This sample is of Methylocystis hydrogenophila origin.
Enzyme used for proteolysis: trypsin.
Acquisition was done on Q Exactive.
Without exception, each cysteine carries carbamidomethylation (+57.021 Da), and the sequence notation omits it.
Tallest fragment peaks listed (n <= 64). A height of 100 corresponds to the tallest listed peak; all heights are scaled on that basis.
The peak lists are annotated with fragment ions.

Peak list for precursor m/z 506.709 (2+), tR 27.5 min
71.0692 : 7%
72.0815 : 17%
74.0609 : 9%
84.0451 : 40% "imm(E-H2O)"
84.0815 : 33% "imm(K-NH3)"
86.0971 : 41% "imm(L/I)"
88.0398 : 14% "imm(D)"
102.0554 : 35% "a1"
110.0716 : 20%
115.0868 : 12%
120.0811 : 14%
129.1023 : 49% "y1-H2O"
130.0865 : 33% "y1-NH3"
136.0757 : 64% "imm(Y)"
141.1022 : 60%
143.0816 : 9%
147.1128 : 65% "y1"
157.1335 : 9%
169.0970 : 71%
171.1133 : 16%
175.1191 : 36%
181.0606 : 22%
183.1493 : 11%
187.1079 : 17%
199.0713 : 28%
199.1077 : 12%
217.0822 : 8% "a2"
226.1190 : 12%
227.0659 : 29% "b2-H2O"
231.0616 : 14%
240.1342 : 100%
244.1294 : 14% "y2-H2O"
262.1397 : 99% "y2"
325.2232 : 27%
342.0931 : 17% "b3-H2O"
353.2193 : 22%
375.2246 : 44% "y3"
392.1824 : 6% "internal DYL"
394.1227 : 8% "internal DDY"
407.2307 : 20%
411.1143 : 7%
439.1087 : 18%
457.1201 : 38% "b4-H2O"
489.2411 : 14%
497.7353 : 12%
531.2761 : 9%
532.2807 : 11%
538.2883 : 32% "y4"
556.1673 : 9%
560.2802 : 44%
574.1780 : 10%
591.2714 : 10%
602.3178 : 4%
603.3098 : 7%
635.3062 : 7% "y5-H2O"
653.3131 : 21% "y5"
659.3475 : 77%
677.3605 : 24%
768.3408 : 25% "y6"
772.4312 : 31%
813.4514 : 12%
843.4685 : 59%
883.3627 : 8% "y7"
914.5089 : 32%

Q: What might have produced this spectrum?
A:
1. EDDDYLDK, 0.99

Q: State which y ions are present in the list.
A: y1, y2, y3, y4, y5, y6 and y7.